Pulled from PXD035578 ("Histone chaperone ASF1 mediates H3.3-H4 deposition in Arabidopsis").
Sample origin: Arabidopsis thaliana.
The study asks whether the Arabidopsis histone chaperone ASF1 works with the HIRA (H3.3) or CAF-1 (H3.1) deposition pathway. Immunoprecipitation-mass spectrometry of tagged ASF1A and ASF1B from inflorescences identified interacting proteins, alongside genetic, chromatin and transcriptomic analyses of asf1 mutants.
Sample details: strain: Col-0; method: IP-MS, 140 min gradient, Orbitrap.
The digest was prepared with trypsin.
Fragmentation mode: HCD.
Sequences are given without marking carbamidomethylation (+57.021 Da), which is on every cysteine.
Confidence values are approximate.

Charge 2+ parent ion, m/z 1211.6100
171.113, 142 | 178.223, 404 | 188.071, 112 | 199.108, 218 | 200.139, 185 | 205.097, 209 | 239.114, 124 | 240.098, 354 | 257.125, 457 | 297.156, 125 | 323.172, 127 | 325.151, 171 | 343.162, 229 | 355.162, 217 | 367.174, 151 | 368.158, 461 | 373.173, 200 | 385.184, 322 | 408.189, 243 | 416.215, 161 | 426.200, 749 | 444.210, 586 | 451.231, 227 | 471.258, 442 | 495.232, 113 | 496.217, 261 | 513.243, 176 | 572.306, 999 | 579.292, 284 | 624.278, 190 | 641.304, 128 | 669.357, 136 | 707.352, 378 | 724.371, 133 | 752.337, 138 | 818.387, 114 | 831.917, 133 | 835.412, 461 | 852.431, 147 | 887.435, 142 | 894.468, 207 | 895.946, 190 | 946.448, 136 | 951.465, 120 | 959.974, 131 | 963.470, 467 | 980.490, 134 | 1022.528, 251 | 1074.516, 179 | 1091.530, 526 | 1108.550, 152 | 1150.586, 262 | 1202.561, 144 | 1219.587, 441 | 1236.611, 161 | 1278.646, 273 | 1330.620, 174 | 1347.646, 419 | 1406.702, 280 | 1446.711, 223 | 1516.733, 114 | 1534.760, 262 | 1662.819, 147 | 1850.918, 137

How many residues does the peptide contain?
21 residues.

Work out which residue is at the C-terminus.
Residue: tryptophan (W).

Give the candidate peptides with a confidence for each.
TPSSAKPPQQQQQQQQQVSLW (prob. 99%)

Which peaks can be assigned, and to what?
a2+ = 171.113, b2+ = 199.108, y1+ = 205.097, internal PPQ = 323.172, internal PSSA = 343.162, b4-H2O+ = 355.162, b4+ = 373.173, internal QQQ = 385.184, a5+ = 416.215, b5-H2O+ = 426.200, b5+ = 444.210, internal PPQQ = 451.231, internal PSSAK = 471.258, internal QQQQ = 513.243, b6+ = 572.306, internal PPQQQ = 579.292, b7+ = 669.357, internal PPQQQQ = 707.352, b15++ = 831.917, b16-NH3++ = 887.435, b9+ = 894.468, b16++ = 895.946, b17-NH3++ = 951.465, b17++ = 959.974, b10+ = 1022.528, b11+ = 1150.586, b12+ = 1278.646, b13+ = 1406.702, b14+ = 1534.760, b15+ = 1662.819, y15+ = 1850.918

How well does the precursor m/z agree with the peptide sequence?
+0.7 ppm, based on a calculated m/z of 1211.6091.

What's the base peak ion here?
The peak at m/z 572.306 is the ion b6+, which here means the first 6 residues (TPSSAK), charge 1+.

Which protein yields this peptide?
Serine/threonine-protein kinase TOUSLED (TOUSLED, Q39238), residues 36 to 56 (not unique: other genes encoding it, 1).

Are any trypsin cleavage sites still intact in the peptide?
No site was missed.